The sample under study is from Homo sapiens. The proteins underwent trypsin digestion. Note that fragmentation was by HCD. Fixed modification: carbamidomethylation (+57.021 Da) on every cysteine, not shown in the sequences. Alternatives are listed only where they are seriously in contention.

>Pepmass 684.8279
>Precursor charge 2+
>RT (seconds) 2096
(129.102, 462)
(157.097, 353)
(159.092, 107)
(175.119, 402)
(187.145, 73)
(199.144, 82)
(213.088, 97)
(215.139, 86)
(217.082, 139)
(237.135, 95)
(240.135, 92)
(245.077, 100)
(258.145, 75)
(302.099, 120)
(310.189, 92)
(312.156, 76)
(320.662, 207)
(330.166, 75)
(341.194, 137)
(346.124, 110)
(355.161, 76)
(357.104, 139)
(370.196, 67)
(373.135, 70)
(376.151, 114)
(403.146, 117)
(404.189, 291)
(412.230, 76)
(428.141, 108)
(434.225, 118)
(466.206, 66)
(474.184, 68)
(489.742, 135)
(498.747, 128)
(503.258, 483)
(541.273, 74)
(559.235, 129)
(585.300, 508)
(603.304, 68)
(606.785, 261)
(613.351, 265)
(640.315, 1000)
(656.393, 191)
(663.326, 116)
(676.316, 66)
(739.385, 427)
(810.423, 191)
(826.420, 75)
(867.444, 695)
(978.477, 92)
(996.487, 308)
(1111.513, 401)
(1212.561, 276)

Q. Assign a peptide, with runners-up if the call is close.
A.
  [Carbamyl]-LTDEGAVHVNDR - 0.99

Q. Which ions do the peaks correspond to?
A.
y5: 640.315
y8: 867.444
y4: 503.258
a1: 129.102
y6: 739.385
y1: 175.119
y10: 1111.513
b1: 157.097
y9: 996.487
y3: 404.189
y11: 1212.561
y11^2: 606.785
y7: 810.423
internal TD: 217.082
y9-18^2: 489.742
b5: 559.235
y9^2: 498.747
internal DEG: 302.099
y8^2: 434.225
internal TDEG: 403.146
internal TDE: 346.124
internal DE: 245.077
internal VH: 237.135
b2-18: 240.135
y9-18: 978.477
b3-18: 355.161
b2: 258.145
internal DEGA: 373.135
y6^2: 370.196
internal HVND: 466.206
p-17^2: 676.316

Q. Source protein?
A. Protein transport protein Sec24B (SEC24B, O95487), residues 1127 to 1138.